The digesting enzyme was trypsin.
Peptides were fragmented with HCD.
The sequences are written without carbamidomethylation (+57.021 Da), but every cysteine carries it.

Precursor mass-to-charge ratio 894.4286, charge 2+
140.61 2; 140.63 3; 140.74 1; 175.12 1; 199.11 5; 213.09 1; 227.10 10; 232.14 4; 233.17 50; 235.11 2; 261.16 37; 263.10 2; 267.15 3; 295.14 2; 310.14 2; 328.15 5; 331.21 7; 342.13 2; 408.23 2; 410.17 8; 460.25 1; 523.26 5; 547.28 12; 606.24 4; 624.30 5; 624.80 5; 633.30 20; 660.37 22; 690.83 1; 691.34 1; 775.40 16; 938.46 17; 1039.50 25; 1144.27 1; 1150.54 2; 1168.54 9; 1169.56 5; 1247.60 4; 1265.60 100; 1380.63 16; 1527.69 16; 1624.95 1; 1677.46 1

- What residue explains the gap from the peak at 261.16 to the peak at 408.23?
  For a gap of 147.07, the match is phenylalanine (F), with residue mass 147.07.

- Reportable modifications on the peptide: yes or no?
  The answer is no.

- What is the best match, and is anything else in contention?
  LFFDPETYDLSEVGR [99%]

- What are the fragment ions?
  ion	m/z
y1	175.12
int PE-CO	199.11
int DP	213.09
int PE	227.10
y2	232.14
a2	233.17
int FD-CO	235.11
b2	261.16
int FD	263.10
int FF-CO	267.15
int FF	295.14
int PET-H2O	310.14
int PET	328.15
y3	331.21
int DPE	342.13
b3	408.23
int FFD	410.17
y4	460.25
b4	523.26
y5	547.28
int PETYD	606.24
y11-H2O++	624.30
y11-H2O++ M+1	624.80
y11++	633.30
y6	660.37
y7	775.40
y8	938.46
y9	1039.50
y10-H2O	1150.54
y10	1168.54
y11-H2O	1247.60
y11	1265.60
y12	1380.63
y13	1527.69

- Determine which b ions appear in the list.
  b2, b3 and b4.